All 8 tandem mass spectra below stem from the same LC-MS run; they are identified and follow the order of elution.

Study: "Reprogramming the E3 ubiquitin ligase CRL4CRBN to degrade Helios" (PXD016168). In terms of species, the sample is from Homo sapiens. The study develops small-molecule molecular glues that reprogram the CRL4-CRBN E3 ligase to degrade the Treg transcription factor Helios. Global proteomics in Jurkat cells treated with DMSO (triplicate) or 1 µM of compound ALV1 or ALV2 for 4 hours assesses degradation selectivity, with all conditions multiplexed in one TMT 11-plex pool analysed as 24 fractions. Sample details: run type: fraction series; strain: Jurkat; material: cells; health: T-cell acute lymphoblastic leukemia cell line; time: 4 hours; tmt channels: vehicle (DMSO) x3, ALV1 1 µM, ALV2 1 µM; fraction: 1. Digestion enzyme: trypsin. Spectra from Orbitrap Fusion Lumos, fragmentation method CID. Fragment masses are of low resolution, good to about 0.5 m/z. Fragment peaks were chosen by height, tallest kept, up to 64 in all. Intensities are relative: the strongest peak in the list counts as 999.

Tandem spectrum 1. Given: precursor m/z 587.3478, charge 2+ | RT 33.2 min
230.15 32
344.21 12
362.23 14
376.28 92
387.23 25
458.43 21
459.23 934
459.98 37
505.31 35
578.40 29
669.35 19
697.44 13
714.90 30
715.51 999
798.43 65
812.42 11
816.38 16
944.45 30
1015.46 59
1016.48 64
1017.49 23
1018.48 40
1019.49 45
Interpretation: [+229.1629]-GGDPLEK[+229.1629]
Estimated probability: 99%
Lower-ranked matches: nothing close
Share of listed intensity explained: 84% | Neutral mass: 1172.681 Da
What each peak is: y1 (376.28), y2 (505.31), y4 (715.51), b2 (344.21), b3 (459.23), b5 (669.35), b6 (798.43), y4-H2O (697.44), y5-H2O (812.42), prec-H2O++ (578.40)

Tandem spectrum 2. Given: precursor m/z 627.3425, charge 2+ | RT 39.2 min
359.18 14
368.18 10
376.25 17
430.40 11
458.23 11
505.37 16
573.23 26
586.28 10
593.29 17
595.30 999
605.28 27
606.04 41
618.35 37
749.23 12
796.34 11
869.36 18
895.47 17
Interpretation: [+229.1629]-EVYM[+15.9949]TPLR
Estimated probability: 90%
Lower-ranked matches: nothing close
Share of listed intensity explained: 4% | Neutral mass: 1252.670 Da
What each peak is: b5 (869.36), prec-H2O++ (618.35)

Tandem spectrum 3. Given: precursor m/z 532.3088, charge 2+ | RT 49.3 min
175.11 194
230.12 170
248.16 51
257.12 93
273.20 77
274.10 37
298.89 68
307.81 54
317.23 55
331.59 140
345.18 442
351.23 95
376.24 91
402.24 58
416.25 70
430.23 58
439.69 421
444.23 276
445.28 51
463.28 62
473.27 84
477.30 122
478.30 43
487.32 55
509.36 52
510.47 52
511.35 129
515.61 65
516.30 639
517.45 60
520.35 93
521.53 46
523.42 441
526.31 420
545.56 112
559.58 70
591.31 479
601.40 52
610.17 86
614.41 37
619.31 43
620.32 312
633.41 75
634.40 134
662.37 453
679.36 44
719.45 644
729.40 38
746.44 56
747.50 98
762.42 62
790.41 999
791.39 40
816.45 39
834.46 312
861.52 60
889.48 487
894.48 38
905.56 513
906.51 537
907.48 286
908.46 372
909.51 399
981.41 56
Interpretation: [+229.1629]-DVFAQVR
Estimated probability: 99%
Lower-ranked matches: nothing close
Share of listed intensity explained: 46% | Neutral mass: 1062.603 Da
What each peak is: y1 (175.11), y3 (402.24), y4 (473.27), y5 (620.32), y6 (719.45), b1 (345.18), b2 (444.23), b3 (591.31), b4 (662.37), b5 (790.41), b6 (889.48), y2-NH3 (257.12), a1 (317.23), a2 (416.25), a4 (634.40), a5 (762.42), a6 (861.52), prec-H2O++ (523.42), b2 isotope (445.28), b5 isotope (791.39)

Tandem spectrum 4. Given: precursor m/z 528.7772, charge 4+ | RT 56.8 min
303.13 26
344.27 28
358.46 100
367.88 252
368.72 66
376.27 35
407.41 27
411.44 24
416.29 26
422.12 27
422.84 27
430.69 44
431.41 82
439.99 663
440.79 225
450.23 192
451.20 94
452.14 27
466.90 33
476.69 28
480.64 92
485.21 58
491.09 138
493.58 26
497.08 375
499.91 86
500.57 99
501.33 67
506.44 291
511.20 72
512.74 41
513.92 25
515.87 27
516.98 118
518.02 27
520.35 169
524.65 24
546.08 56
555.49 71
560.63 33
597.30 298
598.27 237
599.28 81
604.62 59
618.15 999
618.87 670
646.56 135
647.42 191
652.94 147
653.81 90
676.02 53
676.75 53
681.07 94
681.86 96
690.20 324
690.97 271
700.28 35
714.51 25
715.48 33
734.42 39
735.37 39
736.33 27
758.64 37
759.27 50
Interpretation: [+229.1629]-K[+229.1629]QPFC[+57.0215]DGSHFFQR
Estimated probability: 99%
Lower-ranked matches: nothing close
Share of listed intensity explained: 45% | Neutral mass: 2111.080 Da
What each peak is: y2 (303.13), y3 (450.23), y4 (597.30), y5 (734.42), y5++ (367.88), y7++ (439.99), y8++ (497.08), b2 (715.48), b2++ (358.46), b4++ (480.64), b6++ (618.15), b7++ (646.56), b8++ (690.20), b8-H2O++ (681.07)

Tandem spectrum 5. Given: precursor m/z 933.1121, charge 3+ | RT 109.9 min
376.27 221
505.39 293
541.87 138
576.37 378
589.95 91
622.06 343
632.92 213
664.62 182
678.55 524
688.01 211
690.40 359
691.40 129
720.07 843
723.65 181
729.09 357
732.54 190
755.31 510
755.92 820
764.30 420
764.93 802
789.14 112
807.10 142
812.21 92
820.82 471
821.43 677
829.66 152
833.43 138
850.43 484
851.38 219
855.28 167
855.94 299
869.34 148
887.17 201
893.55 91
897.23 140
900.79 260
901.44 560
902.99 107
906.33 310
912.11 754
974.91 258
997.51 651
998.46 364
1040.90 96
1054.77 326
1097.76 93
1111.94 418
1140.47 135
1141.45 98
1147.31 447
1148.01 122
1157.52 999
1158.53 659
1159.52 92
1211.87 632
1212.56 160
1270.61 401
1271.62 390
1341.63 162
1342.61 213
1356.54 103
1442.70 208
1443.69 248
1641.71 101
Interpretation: [+229.1629]-INM[+15.9949]PHEDC[+57.0215]ITALC[+57.0215]FC[+57.0215]NAEK[+229.1629]
Estimated probability: 99%
Lower-ranked matches: nothing close
Share of listed intensity explained: 61% | Neutral mass: 2796.314 Da
What each peak is: y1 (376.27), y2 (505.39), y3 (576.37), y4 (690.40), y5 (850.43), y6 (997.51), y7 (1157.52), y8 (1270.61), y9 (1341.63), y10 (1442.70), y16++ (1097.76), b7++ (541.87), b8++ (622.06), b9++ (678.55), b10++ (729.09), b11++ (764.30), b12++ (820.82), b13++ (900.79), b14++ (974.91), b15++ (1054.77), b16++ (1111.94), b17++ (1147.31), b18++ (1211.87), y5-NH3 (833.43), y7-NH3 (1140.47), b10-H2O++ (720.07), b11-H2O++ (755.31), y4 isotope (691.40), y5 isotope (851.38), y6 isotope (998.46), y7-NH3 isotope (1141.45), y7 isotope (1158.53), y8 isotope (1271.62)

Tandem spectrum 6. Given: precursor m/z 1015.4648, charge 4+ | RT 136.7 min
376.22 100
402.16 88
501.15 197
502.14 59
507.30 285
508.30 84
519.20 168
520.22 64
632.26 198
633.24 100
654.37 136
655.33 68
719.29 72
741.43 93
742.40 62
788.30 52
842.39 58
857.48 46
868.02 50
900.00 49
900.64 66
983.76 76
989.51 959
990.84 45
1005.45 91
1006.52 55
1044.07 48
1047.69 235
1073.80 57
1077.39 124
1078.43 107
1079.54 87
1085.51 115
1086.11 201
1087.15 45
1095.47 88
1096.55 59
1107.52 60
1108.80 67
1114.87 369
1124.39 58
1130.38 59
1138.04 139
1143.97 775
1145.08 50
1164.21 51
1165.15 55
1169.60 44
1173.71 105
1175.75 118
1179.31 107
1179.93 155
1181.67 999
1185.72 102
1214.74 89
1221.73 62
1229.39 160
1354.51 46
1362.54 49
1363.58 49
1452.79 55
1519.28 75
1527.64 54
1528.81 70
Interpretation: [+42.0106]-M[+15.9949]ETVISSDSSPAVENEHPQETPESNNSVYTSFMK[+229.1629]
Estimated probability: 90%
Lower-ranked matches: nothing close
Share of listed intensity explained: 31% | Neutral mass: 4057.830 Da
What each peak is: y1 (376.22), y2 (507.30), y3 (654.37), y4 (741.43), y5 (842.39), y6 (1005.45), b4 (519.20), b5 (632.26), b6 (719.29), b10 (1095.47), b13 (1362.54), b21++ (1164.21), b28++ (1527.64), b3-H2O (402.16), b4-H2O (501.15), b7-H2O (788.30), b10-H2O (1077.39), y17-H2O++ or y27+++ (1085.51), b4-H2O isotope (502.14), y2 isotope (508.30), b4 isotope (520.22), b5 isotope (633.24), y3 isotope (655.33), y6 isotope (1006.52), b10-H2O isotope (1078.43), b10 isotope (1096.55), b13 isotope (1363.58)

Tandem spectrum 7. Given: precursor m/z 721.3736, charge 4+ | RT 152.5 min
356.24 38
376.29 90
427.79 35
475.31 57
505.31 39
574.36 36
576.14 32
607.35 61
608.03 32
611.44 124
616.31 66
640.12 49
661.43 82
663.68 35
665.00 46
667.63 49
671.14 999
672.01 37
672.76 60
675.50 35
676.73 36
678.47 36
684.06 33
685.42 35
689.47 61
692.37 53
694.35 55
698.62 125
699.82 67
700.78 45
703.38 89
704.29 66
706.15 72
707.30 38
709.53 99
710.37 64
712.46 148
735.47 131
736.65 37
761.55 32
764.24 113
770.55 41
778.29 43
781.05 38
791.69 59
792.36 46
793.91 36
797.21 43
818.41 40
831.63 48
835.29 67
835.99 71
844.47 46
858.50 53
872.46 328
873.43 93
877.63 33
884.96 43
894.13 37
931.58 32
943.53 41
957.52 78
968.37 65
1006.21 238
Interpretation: [+229.1629]-NPVATC[+57.0215]PPFSLFTPHQC[+57.0215]PEPK[+229.1629]
Estimated probability: 99%
Lower-ranked matches: nothing close
Share of listed intensity explained: 47% | Neutral mass: 2881.465 Da
What each peak is: y1 (376.29), y10++ (735.47), y14++ (957.52), y15++ (1006.21), y15+++ (671.14), b4 (611.44), b5 (712.46), b6 (872.46), b11-H2O++ (698.62), b6 isotope (873.43)

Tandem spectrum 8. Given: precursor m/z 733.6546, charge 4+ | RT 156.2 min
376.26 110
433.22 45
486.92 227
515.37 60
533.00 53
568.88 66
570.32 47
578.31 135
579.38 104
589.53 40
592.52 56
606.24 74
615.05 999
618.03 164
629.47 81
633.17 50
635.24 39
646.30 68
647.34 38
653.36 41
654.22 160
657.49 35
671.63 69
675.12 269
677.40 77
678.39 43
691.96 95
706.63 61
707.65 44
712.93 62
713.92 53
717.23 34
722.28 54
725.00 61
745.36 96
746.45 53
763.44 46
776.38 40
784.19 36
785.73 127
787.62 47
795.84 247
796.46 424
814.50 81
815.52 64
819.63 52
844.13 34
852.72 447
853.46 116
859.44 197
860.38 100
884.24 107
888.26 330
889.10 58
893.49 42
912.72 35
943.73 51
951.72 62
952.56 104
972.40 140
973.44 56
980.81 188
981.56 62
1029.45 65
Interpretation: [+229.1629]-TEEGVNLGQALLENGIIHHVSDK[+229.1629]
Estimated probability: 99%
Lower-ranked matches: nothing close
Share of listed intensity explained: 57% | Neutral mass: 2930.589 Da
What each peak is: y1 (376.26), y3 (578.31), y4 (677.40), y5 (814.50), y9++ (618.03), y10++ (675.12), y12++ (795.84), y13++ (852.72), y14++ (888.26), y16++ (980.81), y16+++ (654.22), y17+++ (691.96), b4 (646.30), b5 (745.36), b6 (859.44), b8 (1029.45), b10++ (615.05), b20+++ (785.73), b4 isotope (647.34), y4 isotope (678.39), b5 isotope (746.45), b6 isotope (860.38)